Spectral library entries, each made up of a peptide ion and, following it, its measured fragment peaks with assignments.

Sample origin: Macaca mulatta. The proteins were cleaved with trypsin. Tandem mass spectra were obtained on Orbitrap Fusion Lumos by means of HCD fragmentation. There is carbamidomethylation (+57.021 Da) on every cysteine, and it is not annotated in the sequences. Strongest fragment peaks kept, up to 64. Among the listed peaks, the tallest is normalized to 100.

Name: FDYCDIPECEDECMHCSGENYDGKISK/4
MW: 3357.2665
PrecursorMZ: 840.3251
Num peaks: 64
178.21 36
181.10 16
186.12 10 GK internal
199.11 39 PE-CO internal
201.12 22 IS internal
217.10 15
227.10 60 PE internal
234.14 34 y2
235.11 27 a2
263.10 45 b2
276.06 68 CD internal
312.23 11
324.10 19 YC internal
347.23 22 y3
348.12 14
361.15 12
387.13 14 PEC internal
389.15 32 CDI internal
426.17 30 b3
439.13 77 DYC internal
516.17 13 PECE internal
524.22 17
532.35 42 y5
554.16 24 DYCD internal
586.20 11 b4
610.22 10
631.20 28 PECED internal
639.24 9
647.37 24 y6
673.22 10
701.22 69 b5
701.36 14
747.84 16 y13^2
760.25 10 PECEDE internal
768.31 10
786.31 19 a6
810.43 12 y7
814.31 30 b6
836.99 12
837.65 11
842.99 24
849.00 100 y21^3
924.47 19 y8
957.90 12 y16^2
958.39 18 y16^2 13C
1007.34 13
1008.32 10
1015.41 19 y17^2
1044.36 11
1079.93 17 y18^2
1110.54 11 y10
1111.55 11 y10 13C
1151.43 16 y19-NH3^2
1157.42 11
1159.94 61 y19^2
1197.57 26 y11
1215.47 12 y20-H2O^2
1224.46 22 y20^2
1256.55 14
1264.49 13 y21-NH3^2
1272.99 59 y21^2
1357.60 25 y12
1494.67 10 y13
1622.50 9
Match probability: 0.99

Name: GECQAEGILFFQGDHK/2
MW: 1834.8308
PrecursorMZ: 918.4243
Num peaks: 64
155.12 9
159.08 11 a2
178.06 25
178.20 24
178.22 12
183.15 12
187.07 27 b2
203.12 12
211.14 9
231.12 9
266.16 21 y2-H2O
272.07 13
284.17 57 y2
289.10 72 CQ internal
343.11 8
347.10 41 b3
360.13 26 CQA internal
364.13 12
369.14 11
371.18 25
456.22 30 y4
475.16 10 b4
484.26 9
529.17 16 b5-NH3
546.20 26 b5
547.20 9
566.27 11 y5-H2O
567.26 17 y5-NH3
584.28 21 y5
614.26 8
675.24 9 b6
694.36 9
713.34 8 y6-H2O
731.35 58 y6
802.91 12
803.41 59
809.39 7
845.36 17
860.40 10 y7-H2O
863.41 8
868.93 8
869.43 10
878.42 81 y7
973.47 8
974.48 8
991.50 88 y8
1104.58 23 y9
1121.56 55
1122.56 80
1143.60 15 y10-H2O
1144.58 13 y10-NH3
1145.56 8
1161.61 100 y10
1234.63 11
1235.64 13
1272.64 21 y11-H2O
1290.65 62 y11
1343.67 8 y12-H2O
1361.69 62 y12
1395.68 23
1472.72 13 y13-NH3
1489.75 8 y13
1605.80 15
1606.84 10
Match probability: 0.99

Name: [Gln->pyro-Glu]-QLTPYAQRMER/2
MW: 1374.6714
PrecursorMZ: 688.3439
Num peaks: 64
129.10 7
136.08 4 imm(Y)
141.10 3
169.10 10
171.08 2
172.08 2
173.09 2
175.12 28 y1
178.22 16
183.11 3
185.09 3
197.13 4 a2
215.14 5
233.13 9
233.15 14
238.12 12
252.13 4
256.13 8
261.12 5
270.15 20
304.16 4 y2
325.15 3
326.17 5 b3
339.17 5
343.16 5
357.18 11
365.21 2
375.19 2
383.23 29
401.24 100
405.22 4 b4-H2O
408.19 3
426.20 4
428.25 4
435.21 5 y3
438.23 7
452.25 6
456.24 10
470.26 18
488.27 30
517.25 31 y8-NH3^2
521.27 12
525.76 10 y8^2
529.30 3
539.28 16
557.29 10
567.77 5 y9-NH3^2
574.27 3 y4-NH3
576.29 6 y9^2
652.36 5
657.33 3 b6
666.33 21
670.37 10
679.34 10 parent-H2O^2
702.34 9 y5-NH3
773.37 18 y6-NH3
936.43 9 y7-NH3
1033.48 21 y8-NH3
1050.52 3 y8
1072.51 5
1173.55 8
1201.56 20 b10
1219.56 8
1220.59 5
Match probability: 0.99

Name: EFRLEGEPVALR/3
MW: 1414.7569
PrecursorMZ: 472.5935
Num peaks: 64
129.10 5
130.05 6
147.11 2
158.09 2 y1-NH3
158.69 1
159.08 3 EG-CO internal
169.13 16 PV-CO internal
170.04 6
175.12 16 y1
178.20 5
178.22 11
181.10 2
183.15 2
184.89 2
187.07 11 EG internal
197.13 7 PV internal
219.15 3
227.10 3 EP internal
228.17 2
233.16 2
249.12 2 a2
268.17 4 PVA internal
271.18 2 y2-NH3
275.21 2
278.18 57 y5^2
288.20 6 y2
329.17 2 b5-H2O^2
342.21 2 y3-NH3
357.68 2 b6-H2O^2
359.24 55 y3
398.18 2
415.21 7 b3-H2O
417.21 2
433.22 4 b3
458.31 42 y4
458.38 2
500.30 5
528.29 17 b4-H2O
538.33 4 y5-NH3
555.36 100 y5
570.33 2 y10^2
585.30 2
629.34 5
643.86 3 y11^2
647.35 2 a5
657.34 20 b5-H2O
675.35 8 b5
686.36 2
696.34 4
704.37 5
712.86 4
714.36 34 b6-H2O
723.42 4 y7-H2O
732.37 20 b6
741.43 3 y7
742.42 3
762.88 3
763.38 4
815.41 11
825.38 2
833.41 14 a7
843.40 25 b7-H2O
861.41 46 b7
1399.29 2
Match probability: 0.99